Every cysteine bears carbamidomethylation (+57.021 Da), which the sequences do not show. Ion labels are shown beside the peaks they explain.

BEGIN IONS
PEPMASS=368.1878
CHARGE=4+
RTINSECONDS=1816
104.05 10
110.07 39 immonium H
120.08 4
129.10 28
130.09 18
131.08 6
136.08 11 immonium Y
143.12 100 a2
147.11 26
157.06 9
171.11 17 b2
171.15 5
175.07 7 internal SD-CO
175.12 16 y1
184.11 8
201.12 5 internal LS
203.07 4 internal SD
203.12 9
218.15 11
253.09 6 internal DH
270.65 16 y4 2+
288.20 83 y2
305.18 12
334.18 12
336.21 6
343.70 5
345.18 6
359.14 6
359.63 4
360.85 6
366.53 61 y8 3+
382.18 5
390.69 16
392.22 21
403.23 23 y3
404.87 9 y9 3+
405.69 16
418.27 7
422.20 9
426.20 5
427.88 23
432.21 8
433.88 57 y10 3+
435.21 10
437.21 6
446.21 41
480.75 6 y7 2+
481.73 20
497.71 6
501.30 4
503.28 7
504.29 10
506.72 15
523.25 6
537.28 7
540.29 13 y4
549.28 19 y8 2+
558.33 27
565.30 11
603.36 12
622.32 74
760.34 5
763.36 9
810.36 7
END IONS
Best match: GLSDHRTYHDLR
How sure: 99%
Modifications: none
Calculated monoisotopic mass: 1468.7171 Da
Precursor mass error: +3.4 ppm
Cleavages seen: 8 of 11
Source protein: Alpha-2-HS-glycoprotein (Ahsg, P29699)
Position in protein: 290-301
Taxon: Mus musculus
Observed mass: 1468.722 Da
Order taken from the database: G1-L2, R6-Y8

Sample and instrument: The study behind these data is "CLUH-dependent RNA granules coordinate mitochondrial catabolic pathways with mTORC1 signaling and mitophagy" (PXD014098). Organism(s): Mus musculus. Conditions of this sample: material: primary hepatocytes; genotype: liver-specific Cluh knockout. Protein digestion was performed with trypsin. Spectra were acquired by HCD fragmentation; the instrument was Q Exactive.